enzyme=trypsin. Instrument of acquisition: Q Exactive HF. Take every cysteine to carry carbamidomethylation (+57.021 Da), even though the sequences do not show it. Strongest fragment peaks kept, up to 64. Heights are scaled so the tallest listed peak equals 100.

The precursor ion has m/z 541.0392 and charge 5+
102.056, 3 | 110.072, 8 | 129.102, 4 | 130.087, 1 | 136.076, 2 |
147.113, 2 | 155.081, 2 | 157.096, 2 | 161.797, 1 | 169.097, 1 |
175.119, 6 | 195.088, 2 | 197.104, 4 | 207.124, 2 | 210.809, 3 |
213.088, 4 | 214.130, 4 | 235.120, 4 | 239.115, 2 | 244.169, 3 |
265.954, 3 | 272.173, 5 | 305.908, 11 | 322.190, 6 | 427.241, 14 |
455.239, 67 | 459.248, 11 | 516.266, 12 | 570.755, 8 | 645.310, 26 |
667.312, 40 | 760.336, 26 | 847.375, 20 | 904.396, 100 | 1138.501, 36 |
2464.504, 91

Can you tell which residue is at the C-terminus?
R, that is, arginine.

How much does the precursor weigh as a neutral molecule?
Applying (m/z − 1.00728) × 5 yields 2700.160 Da.

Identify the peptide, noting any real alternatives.
GRPSGPDEEETHAAEPHGSDEGHFR
Estimated probability: 0.99

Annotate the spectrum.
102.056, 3 imm. E | 110.072, 8 imm. H | 129.102, 4 ? | 130.087, 1 ? | 136.076, 2 ? |
147.113, 2 ? | 155.081, 2 internal-GP | 157.096, 2 ? | 161.797, 1 ? | 169.097, 1 ? |
175.119, 6 y1 | 195.088, 2 internal-HG | 197.104, 4 b2-NH3 | 207.124, 2 internal-PH-CO | 210.809, 3 ? |
213.088, 4 internal-PD | 214.130, 4 b2 | 235.120, 4 internal-PH | 239.115, 2 internal-TH | 244.169, 3 ? |
265.954, 3 ? | 272.173, 5 ? | 305.908, 11 ? | 322.190, 6 y2 | 427.241, 14 a5 |
455.239, 67 b5 | 459.248, 11 y3 | 516.266, 12 y4 | 570.755, 8 ? | 645.310, 26 y5 |
667.312, 40 b7 | 760.336, 26 y6 | 847.375, 20 y7 | 904.396, 100 y8 | 1138.501, 36 y10 |
2464.504, 91 ?